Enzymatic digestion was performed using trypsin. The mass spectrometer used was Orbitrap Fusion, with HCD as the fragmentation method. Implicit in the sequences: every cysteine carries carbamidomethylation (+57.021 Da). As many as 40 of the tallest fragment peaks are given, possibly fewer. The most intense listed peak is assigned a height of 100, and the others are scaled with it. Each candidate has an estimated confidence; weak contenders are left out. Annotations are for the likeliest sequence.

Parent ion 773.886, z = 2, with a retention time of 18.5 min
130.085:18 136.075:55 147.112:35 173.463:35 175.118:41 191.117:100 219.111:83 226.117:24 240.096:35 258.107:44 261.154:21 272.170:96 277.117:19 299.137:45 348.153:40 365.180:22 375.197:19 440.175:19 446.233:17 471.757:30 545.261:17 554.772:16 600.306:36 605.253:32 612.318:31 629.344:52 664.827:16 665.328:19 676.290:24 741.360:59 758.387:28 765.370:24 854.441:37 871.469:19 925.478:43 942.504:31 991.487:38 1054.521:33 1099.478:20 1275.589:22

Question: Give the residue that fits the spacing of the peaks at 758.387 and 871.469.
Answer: The difference is 113.082, which corresponds to leucine or isoleucine (L/I), residue mass 113.084.

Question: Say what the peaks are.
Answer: a(2) (191.117), y(2) (272.170), b(2) (219.111), y(6)-NH3 (741.360), y(5) (629.344), internal EQ (258.107), y(8)-NH3 (925.478), y(1) (175.118), b(3) (348.153), y(7)-NH3 (854.441), y(10)++ (600.306), internal EQ-H2O (240.096), y(9)-NH3 (1054.521), b(5) (605.253), y(8) (942.504), y(5)-NH3 (612.318), y(8)++ (471.757), y(6) (758.387), parent-NH3++ (765.370), b(6) (676.290), b(11) (1275.589), internal FE (277.117), y(7) (871.469), y(11)++ 13C (665.328), y(11)++ (664.827)

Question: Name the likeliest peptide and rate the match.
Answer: AFEQEAIESNRPR
How sure: 99%